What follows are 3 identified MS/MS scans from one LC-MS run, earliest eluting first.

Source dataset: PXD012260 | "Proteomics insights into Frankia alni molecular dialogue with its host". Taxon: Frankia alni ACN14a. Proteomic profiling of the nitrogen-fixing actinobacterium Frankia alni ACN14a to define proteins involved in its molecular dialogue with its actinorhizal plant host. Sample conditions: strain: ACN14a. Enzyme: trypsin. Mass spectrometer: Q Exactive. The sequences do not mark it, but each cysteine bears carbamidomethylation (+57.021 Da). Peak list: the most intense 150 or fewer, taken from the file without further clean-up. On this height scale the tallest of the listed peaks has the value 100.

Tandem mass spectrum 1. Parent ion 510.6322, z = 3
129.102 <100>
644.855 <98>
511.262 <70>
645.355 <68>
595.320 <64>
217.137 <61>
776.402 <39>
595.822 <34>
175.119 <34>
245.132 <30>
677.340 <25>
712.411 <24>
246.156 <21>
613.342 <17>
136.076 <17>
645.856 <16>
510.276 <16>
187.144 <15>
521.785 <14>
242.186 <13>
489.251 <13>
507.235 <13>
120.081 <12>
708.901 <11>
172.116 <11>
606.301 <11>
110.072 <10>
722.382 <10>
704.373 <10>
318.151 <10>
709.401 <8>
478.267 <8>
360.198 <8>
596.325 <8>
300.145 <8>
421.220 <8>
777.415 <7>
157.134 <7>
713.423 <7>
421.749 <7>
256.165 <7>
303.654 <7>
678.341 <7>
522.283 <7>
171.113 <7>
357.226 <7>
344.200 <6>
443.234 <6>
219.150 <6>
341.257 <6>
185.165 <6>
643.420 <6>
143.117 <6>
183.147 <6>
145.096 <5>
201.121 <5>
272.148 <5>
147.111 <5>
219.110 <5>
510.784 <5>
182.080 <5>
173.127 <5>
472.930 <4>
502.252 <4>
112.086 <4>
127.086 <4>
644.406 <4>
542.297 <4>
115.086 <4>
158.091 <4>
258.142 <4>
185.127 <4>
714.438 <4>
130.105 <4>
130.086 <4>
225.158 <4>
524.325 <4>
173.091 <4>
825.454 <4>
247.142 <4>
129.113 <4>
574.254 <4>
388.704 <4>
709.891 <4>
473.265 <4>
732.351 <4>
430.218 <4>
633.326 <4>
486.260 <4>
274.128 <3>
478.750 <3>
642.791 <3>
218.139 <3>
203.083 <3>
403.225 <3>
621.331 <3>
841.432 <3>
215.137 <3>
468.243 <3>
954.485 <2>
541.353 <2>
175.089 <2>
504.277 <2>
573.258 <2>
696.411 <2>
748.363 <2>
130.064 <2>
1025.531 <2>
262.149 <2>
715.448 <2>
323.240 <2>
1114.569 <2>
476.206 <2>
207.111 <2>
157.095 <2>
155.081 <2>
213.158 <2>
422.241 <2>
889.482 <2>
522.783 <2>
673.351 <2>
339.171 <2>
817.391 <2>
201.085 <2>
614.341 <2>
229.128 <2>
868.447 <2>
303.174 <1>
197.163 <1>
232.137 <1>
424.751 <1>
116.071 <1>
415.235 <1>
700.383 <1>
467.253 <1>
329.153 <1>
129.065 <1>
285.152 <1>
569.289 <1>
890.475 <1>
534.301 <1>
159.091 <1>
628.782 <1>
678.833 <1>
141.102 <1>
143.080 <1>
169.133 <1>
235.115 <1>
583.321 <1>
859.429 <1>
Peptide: LKVFAEETAPLRR, confident
Elemental formula: C69H116N20O19; Protein: Adenylate kinase (adk, Q0RFY5)
Marked peaks: 175.119 is y1 +R; 541.353 is y4 +PLR; 357.226 is y6(2+) +TA; 421.749 is y7(2+) +E; 486.260 is y8(2+) +E; 521.785 is y9(2+) +A; 595.320 is y10(2+) +F; 644.855 is y11(2+) +V; 708.901 is y12(2+) +K; 242.186 is b2 +LK; 341.257 is b3 +V; 158.091 is y1-NH3; 524.325 is y4-NH3; 696.411 is y6-NH3; 825.454 is y7-NH3; 1025.531 is y9-NH3; 700.383 is y12-NH3(2+); 225.158 is b2-NH3; 323.240 is b3-H2O; 112.086 is immonium R-NH3; 120.081 is immonium F; 129.113 is immonium R; 522.283 is y9(2+)+i; 522.783 is y9(2+)+2i; 595.822 is y10(2+)+i; 596.325 is y10(2+)+2i; 645.355 is y11(2+)+i; 645.856 is y11(2+)+2i; 709.401 is y12(2+)+i

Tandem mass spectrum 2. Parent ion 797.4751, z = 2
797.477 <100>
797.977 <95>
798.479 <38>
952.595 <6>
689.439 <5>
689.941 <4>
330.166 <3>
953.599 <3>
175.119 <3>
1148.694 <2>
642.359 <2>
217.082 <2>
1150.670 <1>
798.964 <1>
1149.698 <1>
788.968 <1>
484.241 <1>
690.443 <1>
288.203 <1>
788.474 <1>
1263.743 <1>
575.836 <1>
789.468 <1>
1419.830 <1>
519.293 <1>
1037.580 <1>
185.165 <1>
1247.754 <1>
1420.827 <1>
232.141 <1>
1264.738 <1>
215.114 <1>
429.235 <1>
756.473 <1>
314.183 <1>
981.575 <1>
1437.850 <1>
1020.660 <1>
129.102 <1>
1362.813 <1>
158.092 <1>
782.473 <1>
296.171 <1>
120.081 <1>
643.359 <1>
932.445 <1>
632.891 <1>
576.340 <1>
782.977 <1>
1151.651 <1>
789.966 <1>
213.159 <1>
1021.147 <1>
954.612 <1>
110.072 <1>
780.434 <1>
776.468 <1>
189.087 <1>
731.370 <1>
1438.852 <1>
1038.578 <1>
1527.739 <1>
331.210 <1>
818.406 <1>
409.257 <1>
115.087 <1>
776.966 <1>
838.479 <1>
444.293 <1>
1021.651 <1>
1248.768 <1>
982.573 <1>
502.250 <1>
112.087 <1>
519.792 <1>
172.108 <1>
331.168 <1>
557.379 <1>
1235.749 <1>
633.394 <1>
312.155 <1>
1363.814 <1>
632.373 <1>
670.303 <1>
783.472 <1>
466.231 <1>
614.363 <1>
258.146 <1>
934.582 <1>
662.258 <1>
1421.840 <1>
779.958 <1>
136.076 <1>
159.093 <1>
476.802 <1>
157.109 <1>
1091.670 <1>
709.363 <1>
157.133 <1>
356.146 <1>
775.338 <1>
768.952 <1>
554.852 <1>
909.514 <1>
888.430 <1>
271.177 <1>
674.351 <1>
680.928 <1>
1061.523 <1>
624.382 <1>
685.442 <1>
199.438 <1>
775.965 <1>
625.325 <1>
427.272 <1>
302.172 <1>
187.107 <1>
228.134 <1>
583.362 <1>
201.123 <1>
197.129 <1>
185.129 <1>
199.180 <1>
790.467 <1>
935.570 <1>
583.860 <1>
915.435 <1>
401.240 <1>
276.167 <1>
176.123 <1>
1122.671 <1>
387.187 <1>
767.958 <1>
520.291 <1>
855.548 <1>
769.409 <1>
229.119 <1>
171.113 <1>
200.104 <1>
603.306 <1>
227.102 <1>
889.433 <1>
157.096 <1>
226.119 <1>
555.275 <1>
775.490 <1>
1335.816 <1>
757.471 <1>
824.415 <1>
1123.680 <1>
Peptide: SELVGRPVAQLLVGR, confident
Elemental formula: C70H124N22O20; Protein: Bifunctional protein FolD 2 (folD2, Q0RI14)
Marked peaks: 175.119 is y1 +R; 232.141 is y2 +G; 331.210 is y3 +V; 444.293 is y4 +L; 557.379 is y5 +L; 685.442 is y6 +Q; 756.473 is y7 +A; 855.548 is y8 +V; 952.595 is y9 +P; 476.802 is y9(2+); 554.852 is y10(2+) +R; 583.362 is y11(2+) +G; 632.891 is y12(2+) +V; 689.439 is y13(2+) +L; 217.082 is b2 +SE; 330.166 is b3 +L; 429.235 is b4 +V; 642.359 is b6 +GR; 838.479 is b8 +PV; 909.514 is b9 +A; 1037.580 is b10 +Q; 519.293 is b10(2+); 1150.670 is b11 +L; 575.836 is b11(2+); 1263.743 is b12 +L; 632.373 is b12(2+); 1362.813 is b13 +V; 1419.830 is b14 +G; 157.109 is y1-H2O; 158.092 is y1-NH3; 215.114 is y2-NH3; 314.183 is y3-NH3; 427.272 is y4-NH3; 935.570 is y9-NH3; 1091.670 is y10-NH3; 1148.694 is y11-NH3; 1247.754 is y12-NH3; 624.382 is y12-NH3(2+); 680.928 is y13-NH3(2+); 312.155 is b3-H2O; 625.325 is b6-NH3; 189.087 is a2; 302.172 is a3; 401.240 is a4; 614.363 is a6; 1122.671 is a11; 1235.749 is a12; 788.474 is precursor-H2O(2+); 788.968 is precursor-NH3(2+); 797.477 is precursor(2+); 129.102 is VG-CO internal; 157.096 is VG internal; 171.113 is VA internal; 172.108 is AQ-CO internal; 185.165 is LV-CO internal; 197.129 is PV internal; 200.104 is AQ internal; 213.159 is LV internal; 112.087 is immonium R-NH3; 176.123 is y1+i; 331.168 is b3+i; 519.792 is b10(2+)+i; 520.291 is b10(2+)+2i; 576.340 is b11(2+)+i; 583.860 is y11(2+)+i; 633.394 is y12(2+)+i; 643.359 is b6+i; 689.941 is y13(2+)+i; 690.443 is y13(2+)+2i; 757.471 is y7+i; 789.468 is precursor-NH3(2+)+i; 789.966 is precursor-NH3(2+)+2i; 790.467 is precursor-NH3(2+)+3i; 797.977 is precursor(2+)+i; 798.479 is precursor(2+)+2i; 953.599 is y9+i; 1038.578 is b10+i; 1123.680 is a11+i; 1149.698 is y11-NH3+i; 1248.768 is y12-NH3+i; 1264.738 is b12+i; 1363.814 is b13+i; 1420.827 is b14+i; 1421.840 is b14+2i

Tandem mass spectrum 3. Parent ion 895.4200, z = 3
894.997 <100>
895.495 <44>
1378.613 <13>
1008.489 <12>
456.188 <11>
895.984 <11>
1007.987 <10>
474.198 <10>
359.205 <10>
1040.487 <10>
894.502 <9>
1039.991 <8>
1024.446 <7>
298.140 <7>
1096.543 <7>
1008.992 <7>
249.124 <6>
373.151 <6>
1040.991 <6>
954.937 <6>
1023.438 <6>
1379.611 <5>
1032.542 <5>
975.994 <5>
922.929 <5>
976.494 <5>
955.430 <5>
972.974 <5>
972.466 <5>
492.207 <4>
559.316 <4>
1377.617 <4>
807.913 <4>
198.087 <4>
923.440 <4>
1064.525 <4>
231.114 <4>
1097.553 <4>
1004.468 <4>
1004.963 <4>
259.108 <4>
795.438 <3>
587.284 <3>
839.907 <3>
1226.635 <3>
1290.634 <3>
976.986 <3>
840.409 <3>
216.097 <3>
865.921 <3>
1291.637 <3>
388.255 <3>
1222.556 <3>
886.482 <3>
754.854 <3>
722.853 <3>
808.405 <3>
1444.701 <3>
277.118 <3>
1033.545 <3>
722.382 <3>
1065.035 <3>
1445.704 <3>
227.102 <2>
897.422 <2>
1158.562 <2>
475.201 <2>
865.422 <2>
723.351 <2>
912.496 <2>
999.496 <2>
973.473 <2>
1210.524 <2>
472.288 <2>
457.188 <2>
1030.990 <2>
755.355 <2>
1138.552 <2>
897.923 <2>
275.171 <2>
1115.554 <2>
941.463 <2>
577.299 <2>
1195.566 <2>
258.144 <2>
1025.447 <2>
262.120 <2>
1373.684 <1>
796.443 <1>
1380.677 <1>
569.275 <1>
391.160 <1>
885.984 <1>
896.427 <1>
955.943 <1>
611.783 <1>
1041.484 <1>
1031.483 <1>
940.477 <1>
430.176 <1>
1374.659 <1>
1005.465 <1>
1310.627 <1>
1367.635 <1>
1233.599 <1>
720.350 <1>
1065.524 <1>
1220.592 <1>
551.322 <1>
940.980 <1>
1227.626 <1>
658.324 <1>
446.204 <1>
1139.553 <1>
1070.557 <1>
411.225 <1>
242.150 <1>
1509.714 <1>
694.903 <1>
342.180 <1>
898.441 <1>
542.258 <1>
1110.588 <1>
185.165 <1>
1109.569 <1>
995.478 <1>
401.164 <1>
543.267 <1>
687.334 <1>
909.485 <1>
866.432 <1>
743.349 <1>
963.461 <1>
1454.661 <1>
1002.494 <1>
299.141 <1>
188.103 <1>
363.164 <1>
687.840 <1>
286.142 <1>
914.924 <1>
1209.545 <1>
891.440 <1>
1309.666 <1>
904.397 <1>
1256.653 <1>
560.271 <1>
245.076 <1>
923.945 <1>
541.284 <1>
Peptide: KVGVGEWGVASCSGDGGGDNPFYIQK, probable
Elemental formula: C117H174N32O39S; Protein: GH26 domain-containing protein (FRAAL5891, Q0RDF3)
Marked peaks: 275.171 is y2 +QK; 388.255 is y3 +I; 551.322 is y4 +Y; 795.438 is y6 +PF; 909.485 is y7 +N; 1138.552 is y10 +GGD; 1195.566 is y11 +G; 1310.627 is y12 +D; 1367.635 is y13 +G; 1454.661 is y14 +S; 912.496 is b9; 1070.557 is b11 +AS; 1374.659 is b14 +CSG; 258.144 is y2-NH3; 1064.525 is y9-NH3; 796.443 is y6+i; 1065.524 is y9-NH3+i; 1139.553 is y10+i